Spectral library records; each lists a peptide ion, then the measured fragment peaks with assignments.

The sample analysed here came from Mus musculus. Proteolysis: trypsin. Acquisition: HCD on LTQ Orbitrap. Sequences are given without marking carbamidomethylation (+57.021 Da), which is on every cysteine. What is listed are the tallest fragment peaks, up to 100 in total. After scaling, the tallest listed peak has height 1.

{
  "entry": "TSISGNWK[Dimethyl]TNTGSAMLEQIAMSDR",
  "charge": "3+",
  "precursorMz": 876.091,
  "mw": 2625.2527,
  "x": [110.070,116.070,120.080,129.102,129.222,130.086,136.075,147.554,158.092,159.112,163.100,175.121,178.185,178.201,185.091,202.924,203.102,216.074,216.096,240.097,241.087,242.145,243.132,272.170,277.272,284.159,297.336,302.171,321.898,342.360,348.207,355.072,360.152,371.192,390.194,465.021,508.216,519.364,579.258,601.308,622.381,650.823,673.692,692.337,704.371,708.355,787.414,802.395,803.393,804.795,820.399,843.462,858.435,903.512,929.002,940.955,949.430,950.454,961.522,966.013,1002.521,1017.541,1034.014,1043.496,1045.505,1048.562,1062.529,1119.530,1163.057,1193.572,1247.616,1256.118,1256.587,1264.632,1351.677,1408.656,1502.436,1606.732,1616.517,1623.724,1625.842,1724.789,1725.834,1995.683],
  "height": [0.15,0.06,0.21,0.18,0.06,0.15,0.24,0.08,0.08,0.13,0.06,1.00,0.17,0.17,0.40,0.13,0.48,0.07,0.16,0.16,0.15,0.13,0.16,0.21,0.07,0.24,0.13,0.14,0.13,0.14,0.16,0.16,0.19,0.18,0.13,0.14,0.18,0.13,0.49,0.20,0.15,0.14,0.13,0.45,0.13,0.15,0.18,0.15,0.15,0.14,0.52,0.14,0.14,0.17,0.18,0.17,0.64,0.20,0.13,0.13,0.16,0.17,0.22,0.14,0.13,0.13,0.42,0.15,0.22,0.30,0.16,0.24,0.14,0.15,0.14,0.27,0.13,0.21,0.13,0.22,0.19,0.26,0.21,0.13],
  "assignment": ["","","","","","","","","y1-NH3","","","y1","","","","","","","int. TN","","","","int. LE","","","b3-H2O","","b3","","","","","y3-NH3","b4-H2O","","","y4","","y5","b11-NH3++","","","","y6","","b14-H2O++","","y7-H2O","y7-H2O M+1","","y7","","","","","y17++","y8","","","","","","y18++","","y9-NH3","","y9","y20++","y21++","y10","","","","","","y13","","y15-NH3","","y15","","y16","",""]
}
Confidence in the match: 0.85